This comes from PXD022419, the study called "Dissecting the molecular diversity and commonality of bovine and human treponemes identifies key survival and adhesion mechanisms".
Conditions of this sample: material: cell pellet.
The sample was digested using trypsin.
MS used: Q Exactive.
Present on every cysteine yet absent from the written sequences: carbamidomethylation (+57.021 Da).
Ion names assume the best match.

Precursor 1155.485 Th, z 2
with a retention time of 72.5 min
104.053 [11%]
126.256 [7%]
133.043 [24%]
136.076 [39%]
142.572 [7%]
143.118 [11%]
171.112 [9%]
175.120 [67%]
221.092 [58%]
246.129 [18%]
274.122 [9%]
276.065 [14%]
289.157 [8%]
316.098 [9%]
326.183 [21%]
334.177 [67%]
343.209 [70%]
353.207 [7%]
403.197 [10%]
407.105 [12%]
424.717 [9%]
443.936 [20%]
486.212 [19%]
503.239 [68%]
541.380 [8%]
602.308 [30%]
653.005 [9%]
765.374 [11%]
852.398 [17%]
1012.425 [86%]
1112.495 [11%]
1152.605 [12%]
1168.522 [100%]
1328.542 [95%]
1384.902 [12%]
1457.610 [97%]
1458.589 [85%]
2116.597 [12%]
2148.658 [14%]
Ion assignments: 104.053 = imm. M, 133.043 = imm. C(cam), 136.076 = imm. Y, 143.118 = int(GL-CO), 171.112 = int(GL), 175.120 = y1, 221.092 = b2, 246.129 = int(CI-CO), 274.122 = int(CI), 276.065 = int(DC), 326.183 = y3-NH3, 334.177 = b3, 343.209 = y3, 407.105 = int(MDC), 486.212 = y4-NH3, 503.239 = y4, 602.308 = y5, 765.374 = y6, 852.398 = y7, 1012.425 = y8, 1168.522 = y10, 1328.542 = y11, 1457.610 = y12
Candidate sequences:
#1 YGLMDCIECGVCSYVCPAR: confident, 99%
Mods: only the fixed ones
Theoretical neutral mass: 2308.9407 Da
Matched intensity: 80%
Bonds covered: 12 of 18
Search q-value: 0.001
Order not shown by the fragments: Y1-G2, M4-I7, G10-V11, P17-A18